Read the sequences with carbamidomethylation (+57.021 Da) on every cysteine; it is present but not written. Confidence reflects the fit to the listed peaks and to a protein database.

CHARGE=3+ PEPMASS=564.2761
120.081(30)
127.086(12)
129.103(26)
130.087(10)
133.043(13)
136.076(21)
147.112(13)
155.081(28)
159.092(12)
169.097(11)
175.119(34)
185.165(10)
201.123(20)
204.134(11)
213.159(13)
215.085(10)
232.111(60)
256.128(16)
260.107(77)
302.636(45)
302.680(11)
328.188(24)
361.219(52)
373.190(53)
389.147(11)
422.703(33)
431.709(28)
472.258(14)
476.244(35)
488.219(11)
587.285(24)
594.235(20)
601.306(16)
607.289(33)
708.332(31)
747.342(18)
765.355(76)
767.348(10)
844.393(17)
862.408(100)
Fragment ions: {"internal PG-CO": 127.086, "a1": 133.043, "internal PG": 155.081, "y1": 175.119, "internal VL-CO": 185.165, "internal VL": 213.159, "a2": 232.111, "internal PGT": 256.128, "b2": 260.107, "internal LVD": 328.188, "y3": 361.219, "b3": 373.190, "y8-H2O 2+": 422.703, "y8 2+": 431.709, "b4": 472.258, "y4": 476.244, "b5": 587.285, "y5": 607.289, "y6": 708.332, "y7-H2O": 747.342, "y7": 765.355, "y8-H2O": 844.393, "y8": 862.408}
Best candidate: CVLVDLEPGTMDSVR
Posterior probability: 99%
Calculated mass: 1689.8066 Da; Precursor error: -0.1 ppm; Explained intensity: 73%; Backbone bonds with an ion: 11 of 14; Neutral mass: 1689.806 Da

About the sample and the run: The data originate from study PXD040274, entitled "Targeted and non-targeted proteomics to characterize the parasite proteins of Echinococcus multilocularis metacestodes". In terms of species, the sample is from Echinococcus multilocularis. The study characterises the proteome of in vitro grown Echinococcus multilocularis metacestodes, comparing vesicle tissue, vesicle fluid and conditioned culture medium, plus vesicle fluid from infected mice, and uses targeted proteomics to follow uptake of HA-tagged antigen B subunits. Conditions of this sample: material: metacestode vesicle tissue; method: nanoLC C18, Q Exactive, data-dependent label-free. enzyme=trypsin. Peptide fragmentation: HCD.